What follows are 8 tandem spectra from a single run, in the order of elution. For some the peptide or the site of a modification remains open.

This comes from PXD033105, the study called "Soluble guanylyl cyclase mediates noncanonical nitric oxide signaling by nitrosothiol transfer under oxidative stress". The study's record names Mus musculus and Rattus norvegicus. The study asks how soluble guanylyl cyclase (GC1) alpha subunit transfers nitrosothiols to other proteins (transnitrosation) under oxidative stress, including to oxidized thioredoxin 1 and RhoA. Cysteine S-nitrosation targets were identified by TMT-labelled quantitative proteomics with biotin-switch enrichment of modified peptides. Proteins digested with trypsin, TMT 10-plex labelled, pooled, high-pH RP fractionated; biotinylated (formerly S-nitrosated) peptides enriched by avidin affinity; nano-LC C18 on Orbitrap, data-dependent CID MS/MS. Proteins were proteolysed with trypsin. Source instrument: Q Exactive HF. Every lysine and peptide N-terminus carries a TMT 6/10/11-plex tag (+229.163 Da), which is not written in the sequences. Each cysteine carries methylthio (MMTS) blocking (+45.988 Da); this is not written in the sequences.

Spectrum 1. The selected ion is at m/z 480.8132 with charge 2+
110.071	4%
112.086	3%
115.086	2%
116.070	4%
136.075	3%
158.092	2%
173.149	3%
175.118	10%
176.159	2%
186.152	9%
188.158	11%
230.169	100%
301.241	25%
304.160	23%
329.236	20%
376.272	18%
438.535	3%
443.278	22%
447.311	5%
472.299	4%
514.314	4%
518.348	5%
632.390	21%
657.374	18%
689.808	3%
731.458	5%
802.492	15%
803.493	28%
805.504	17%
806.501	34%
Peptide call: no peptide assigned

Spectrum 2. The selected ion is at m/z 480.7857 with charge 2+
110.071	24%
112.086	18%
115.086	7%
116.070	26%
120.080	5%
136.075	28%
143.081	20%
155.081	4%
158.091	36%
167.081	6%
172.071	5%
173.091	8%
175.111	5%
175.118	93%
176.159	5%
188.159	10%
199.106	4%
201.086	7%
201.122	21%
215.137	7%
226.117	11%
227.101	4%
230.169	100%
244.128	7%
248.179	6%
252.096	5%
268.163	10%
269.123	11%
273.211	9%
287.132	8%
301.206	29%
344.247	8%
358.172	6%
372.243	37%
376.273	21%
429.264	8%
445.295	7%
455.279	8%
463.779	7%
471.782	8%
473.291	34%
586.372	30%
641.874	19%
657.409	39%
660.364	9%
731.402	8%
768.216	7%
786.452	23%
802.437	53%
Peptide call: ATALAER
Assignment confidence: 0.60
Lower-ranked matches: none found
Ion assignments:
- imm(R-NH3), 112.086
- y1-NH3, 158.091
- y1, 175.118
- tag ion, 230.169
- a1, 273.211
- y2-NH3, 287.132
- b1, 301.206
- y3-NH3, 358.172
- a3, 445.295
- b3-H2O, 455.279
- precursor-H2O++, 471.782
- b3, 473.291
- b4, 586.372
- b5, 657.409
- y6, 660.364
- b6, 786.452

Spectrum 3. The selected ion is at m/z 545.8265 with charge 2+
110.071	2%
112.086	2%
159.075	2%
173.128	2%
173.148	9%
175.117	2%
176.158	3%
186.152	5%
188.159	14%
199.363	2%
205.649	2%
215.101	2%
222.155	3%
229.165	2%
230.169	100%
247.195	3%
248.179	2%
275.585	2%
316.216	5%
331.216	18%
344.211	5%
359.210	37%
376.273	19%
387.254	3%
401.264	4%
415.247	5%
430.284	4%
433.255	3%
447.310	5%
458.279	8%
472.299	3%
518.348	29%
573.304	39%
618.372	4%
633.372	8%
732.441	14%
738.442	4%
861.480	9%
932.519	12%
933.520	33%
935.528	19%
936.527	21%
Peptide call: not identified

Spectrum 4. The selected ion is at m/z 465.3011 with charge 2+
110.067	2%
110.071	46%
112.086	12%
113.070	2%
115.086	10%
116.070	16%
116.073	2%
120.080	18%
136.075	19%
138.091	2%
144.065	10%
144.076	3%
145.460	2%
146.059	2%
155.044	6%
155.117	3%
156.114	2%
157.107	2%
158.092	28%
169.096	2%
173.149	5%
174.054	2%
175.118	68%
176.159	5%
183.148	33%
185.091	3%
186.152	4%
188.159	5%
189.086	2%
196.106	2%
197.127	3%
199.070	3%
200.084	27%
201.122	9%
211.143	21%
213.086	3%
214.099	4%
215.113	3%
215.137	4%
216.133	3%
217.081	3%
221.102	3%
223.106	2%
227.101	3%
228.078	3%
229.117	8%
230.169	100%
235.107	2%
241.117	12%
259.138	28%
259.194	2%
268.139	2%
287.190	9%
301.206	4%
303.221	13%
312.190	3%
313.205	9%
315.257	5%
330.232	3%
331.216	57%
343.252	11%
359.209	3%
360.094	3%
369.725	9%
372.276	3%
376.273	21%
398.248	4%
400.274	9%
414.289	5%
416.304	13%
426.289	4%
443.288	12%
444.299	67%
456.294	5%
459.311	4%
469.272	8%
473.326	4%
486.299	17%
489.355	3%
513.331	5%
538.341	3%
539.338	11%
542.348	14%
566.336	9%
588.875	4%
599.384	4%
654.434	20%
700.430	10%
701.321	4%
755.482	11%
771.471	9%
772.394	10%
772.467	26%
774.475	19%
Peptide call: unidentified

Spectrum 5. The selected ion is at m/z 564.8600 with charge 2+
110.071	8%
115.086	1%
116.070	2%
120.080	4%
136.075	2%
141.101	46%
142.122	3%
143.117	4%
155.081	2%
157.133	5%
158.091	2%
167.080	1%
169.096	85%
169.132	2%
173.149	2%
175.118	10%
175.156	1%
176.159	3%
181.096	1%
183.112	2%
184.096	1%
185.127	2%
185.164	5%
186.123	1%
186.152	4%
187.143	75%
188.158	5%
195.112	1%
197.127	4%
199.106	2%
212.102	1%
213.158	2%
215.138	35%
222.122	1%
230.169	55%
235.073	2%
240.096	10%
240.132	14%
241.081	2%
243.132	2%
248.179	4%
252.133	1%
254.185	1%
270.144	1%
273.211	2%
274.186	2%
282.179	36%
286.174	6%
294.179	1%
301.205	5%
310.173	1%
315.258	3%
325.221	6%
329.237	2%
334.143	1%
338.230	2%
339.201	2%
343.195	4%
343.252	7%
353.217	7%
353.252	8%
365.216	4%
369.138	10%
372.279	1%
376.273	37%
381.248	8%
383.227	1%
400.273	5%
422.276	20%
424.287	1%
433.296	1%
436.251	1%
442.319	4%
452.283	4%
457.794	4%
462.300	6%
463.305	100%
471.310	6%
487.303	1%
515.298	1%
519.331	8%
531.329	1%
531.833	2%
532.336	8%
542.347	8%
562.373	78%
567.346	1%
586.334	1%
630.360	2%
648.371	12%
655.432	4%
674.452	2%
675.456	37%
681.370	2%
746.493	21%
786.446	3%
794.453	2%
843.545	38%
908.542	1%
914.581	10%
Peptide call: no peptide assigned

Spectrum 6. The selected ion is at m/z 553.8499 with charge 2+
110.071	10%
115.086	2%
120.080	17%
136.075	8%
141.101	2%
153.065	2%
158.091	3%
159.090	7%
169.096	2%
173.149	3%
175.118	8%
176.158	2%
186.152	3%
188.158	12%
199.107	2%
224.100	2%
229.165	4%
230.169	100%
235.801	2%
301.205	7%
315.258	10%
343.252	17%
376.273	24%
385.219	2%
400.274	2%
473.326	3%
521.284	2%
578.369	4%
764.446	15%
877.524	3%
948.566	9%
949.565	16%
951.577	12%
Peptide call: no peptide assigned

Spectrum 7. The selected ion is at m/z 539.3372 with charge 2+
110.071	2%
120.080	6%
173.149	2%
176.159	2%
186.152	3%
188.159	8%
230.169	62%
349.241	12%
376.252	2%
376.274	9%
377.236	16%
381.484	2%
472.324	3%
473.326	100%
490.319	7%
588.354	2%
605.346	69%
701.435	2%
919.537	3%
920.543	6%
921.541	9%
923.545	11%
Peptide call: FLRSVAR
Assignment confidence: 0.35
Lower-ranked matches: none found
Ion assignments:
- imm(F), 120.080
- tag ion, 230.169
- a1, 349.241
- b1, 377.236
- b2, 490.319
- y5, 588.354
- y6, 701.435

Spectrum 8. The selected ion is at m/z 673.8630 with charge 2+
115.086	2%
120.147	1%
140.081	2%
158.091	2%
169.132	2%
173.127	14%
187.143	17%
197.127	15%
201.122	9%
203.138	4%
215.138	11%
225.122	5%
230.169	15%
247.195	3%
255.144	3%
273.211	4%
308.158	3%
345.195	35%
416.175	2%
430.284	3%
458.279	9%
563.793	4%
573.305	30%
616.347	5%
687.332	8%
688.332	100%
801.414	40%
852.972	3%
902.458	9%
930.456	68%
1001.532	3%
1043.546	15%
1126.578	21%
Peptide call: no confident match